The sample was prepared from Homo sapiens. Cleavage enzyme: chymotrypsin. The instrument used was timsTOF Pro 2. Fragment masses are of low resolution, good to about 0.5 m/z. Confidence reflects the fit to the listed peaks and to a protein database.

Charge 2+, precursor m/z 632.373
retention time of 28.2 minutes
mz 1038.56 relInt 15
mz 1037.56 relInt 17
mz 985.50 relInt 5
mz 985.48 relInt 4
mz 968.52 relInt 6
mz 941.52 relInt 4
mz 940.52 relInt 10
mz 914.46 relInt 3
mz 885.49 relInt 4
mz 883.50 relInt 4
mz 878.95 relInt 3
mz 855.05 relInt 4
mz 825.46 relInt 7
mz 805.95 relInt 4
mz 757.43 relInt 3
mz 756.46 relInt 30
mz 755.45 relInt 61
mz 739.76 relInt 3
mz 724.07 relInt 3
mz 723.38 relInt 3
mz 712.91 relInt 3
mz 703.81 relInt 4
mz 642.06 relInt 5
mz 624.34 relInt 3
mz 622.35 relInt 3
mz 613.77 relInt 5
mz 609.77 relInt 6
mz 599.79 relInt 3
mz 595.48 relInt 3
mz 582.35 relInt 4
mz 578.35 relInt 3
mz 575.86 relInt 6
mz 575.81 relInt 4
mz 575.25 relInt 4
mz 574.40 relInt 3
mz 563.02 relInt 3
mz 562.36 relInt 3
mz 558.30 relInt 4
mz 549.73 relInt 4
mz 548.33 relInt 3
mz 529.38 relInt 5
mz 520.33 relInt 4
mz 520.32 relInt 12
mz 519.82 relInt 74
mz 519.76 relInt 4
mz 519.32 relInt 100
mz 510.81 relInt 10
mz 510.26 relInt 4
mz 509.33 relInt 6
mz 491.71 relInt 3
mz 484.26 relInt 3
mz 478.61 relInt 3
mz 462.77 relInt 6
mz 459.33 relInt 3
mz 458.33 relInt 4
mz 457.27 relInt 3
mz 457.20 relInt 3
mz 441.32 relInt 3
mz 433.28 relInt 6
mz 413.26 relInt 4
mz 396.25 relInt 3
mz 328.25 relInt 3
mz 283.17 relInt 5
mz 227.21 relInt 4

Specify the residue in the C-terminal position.
Leucine or isoleucine [L/I].

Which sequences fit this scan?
{"LLPGQPEAVARL": "secure, 99%"}

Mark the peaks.
227.21 -> b2, 441.32 -> y4-17, 458.33 -> y4, 509.33 -> b5, 519.32 -> y10^2, 529.38 -> y5, 578.35 -> a6, 755.45 -> y7, 756.46 -> y7 M+1, 883.50 -> y8, 940.52 -> y9, 941.52 -> y9 M+1, 1037.56 -> y10

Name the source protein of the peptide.
Glutathione synthetase (GSS, P48637), residues 320 to 331.

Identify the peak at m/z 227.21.
Identity of m/z 227.21: b2 - the first 2 residues (LL), charge 1+.

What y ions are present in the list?
y4, y5, y7, y8, y9 and y10.